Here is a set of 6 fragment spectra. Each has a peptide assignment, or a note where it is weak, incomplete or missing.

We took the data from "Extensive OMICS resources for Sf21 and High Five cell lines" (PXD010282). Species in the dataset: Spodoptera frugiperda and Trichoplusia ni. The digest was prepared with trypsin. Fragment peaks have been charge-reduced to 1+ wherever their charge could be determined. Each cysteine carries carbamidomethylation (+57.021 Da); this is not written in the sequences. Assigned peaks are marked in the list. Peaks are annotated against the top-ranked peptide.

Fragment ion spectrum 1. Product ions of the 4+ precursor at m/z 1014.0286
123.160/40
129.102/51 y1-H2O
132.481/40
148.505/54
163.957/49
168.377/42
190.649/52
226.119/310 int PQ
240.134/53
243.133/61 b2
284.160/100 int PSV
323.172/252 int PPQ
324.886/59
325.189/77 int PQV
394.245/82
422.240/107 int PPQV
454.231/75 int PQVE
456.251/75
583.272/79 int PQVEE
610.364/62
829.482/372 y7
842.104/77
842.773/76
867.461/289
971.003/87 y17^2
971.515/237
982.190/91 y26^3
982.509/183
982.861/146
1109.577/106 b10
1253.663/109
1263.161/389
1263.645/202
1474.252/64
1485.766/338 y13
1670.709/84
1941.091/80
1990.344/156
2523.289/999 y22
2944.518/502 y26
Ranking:
1. IEPSVVNIQEPPQVPQVEEPTEKPISETEPITDQKK (confidence 60%)
Precursor neutral mass: 4052.085 Da

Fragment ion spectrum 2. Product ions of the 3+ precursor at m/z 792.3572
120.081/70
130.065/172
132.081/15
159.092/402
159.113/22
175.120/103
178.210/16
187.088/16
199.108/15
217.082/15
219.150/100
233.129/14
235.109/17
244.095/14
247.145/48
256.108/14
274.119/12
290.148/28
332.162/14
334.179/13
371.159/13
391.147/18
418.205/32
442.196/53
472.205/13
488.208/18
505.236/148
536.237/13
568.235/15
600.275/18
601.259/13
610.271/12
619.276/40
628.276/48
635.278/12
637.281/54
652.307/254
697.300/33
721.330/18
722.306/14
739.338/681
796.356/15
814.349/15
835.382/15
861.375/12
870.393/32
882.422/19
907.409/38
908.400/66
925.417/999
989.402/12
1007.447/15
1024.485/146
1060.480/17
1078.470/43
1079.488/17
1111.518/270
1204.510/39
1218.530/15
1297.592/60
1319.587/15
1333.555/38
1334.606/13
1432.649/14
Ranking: unassigned
Precursor neutral mass: 2374.050 Da

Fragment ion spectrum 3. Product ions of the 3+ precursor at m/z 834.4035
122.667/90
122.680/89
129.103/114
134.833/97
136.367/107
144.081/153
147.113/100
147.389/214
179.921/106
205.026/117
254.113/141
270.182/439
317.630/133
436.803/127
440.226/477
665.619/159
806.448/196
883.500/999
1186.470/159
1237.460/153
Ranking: unidentified
Precursor neutral mass: 2500.189 Da

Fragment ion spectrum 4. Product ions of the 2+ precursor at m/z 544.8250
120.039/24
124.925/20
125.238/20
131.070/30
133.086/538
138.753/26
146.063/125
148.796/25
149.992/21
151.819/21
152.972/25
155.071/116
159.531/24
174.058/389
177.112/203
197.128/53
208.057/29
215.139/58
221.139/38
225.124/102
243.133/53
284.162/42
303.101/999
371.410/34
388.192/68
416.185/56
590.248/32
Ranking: no peptide assigned
Precursor neutral mass: 1087.635 Da

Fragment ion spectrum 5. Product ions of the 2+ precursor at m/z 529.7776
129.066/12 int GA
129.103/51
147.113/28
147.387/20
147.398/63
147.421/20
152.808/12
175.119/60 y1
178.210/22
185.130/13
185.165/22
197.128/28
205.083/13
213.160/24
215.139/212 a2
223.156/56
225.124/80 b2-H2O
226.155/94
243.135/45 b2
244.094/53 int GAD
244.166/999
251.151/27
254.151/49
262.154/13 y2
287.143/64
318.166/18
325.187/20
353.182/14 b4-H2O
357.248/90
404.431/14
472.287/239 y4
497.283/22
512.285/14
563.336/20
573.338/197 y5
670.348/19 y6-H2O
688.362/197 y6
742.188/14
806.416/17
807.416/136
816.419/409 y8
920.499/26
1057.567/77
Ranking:
1. ELGADTPLSR (confidence 98%)
Mods: none | Formula: C44H75N13O17 | Calculated mass: 1057.5404 Da | Bonds covered: 6 of 9 | Precursor neutral mass: 1057.541 Da | Order not fixed by the main ion series: E1-L2, G3-A4, P7-L8

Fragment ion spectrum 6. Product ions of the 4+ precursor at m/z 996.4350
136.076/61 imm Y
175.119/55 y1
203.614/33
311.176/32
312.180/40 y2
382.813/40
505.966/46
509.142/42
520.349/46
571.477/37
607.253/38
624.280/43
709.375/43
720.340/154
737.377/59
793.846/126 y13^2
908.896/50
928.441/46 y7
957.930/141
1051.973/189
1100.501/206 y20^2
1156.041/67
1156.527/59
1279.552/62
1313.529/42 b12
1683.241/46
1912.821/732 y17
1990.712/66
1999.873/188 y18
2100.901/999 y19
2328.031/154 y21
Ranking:
1. SDYDTDLSESEAISAAQVTSPASAPSETEDESRDEHR (confidence 90%)
Mods: none | Formula: C160H248N46O73 | Calculated mass: 3981.7108 Da | Bonds covered: 10 of 36 | Precursor neutral mass: 3981.711 Da | Order not fixed by the main ion series: S1-A12, I13-A16, P21-A24, P25-D30, E31-E35